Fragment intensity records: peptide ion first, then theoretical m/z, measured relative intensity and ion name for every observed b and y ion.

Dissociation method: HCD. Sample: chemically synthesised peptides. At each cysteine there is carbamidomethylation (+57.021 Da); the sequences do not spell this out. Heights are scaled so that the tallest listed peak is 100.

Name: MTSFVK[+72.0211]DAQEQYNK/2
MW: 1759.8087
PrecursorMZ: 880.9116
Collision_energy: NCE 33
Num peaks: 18
147.113 17 y1
233.095 22 b2
261.156 24 y2
320.127 16 b3
424.219 26 y3
467.196 9 b4
552.278 25 y4
566.264 7 b5
598.283 9 y9 2+
681.320 29 y5
809.379 13 y6
880.416 44 y7
881.407 29 b7
995.443 78 y8
1195.559 100 y9
1294.627 45 y10
1441.696 18 y11
1528.728 15 y12

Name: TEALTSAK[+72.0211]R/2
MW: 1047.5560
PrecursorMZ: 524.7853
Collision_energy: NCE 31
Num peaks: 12
175.119 46 y1
231.098 100 b2
302.135 69 b3
317.680 4 y5 2+
375.235 2 y2
415.219 8 b4
446.272 9 y3
533.304 53 y4
634.352 79 y5
747.436 35 y6
818.473 90 y7
947.516 4 y8

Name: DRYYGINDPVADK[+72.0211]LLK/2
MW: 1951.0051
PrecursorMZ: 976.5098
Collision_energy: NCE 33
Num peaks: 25
147.113 21 y1
260.197 28 y2
272.135 4 b2
373.281 13 y3
435.199 3 b3
547.749 7 b9 2+
573.397 21 y4
688.424 6 y5
690.315 4 b12 2+
759.461 9 y6
768.367 9 b6
790.373 9 b13 2+
882.410 16 b7
918.996 14 y15 2+
955.582 39 y8
997.437 100 b8
1070.609 3 y9
1184.652 3 y10
1193.559 20 b10
1264.596 20 b11
1379.623 56 b12
1517.821 3 y13
1579.739 17 b13
1692.823 13 b14
1805.907 6 b15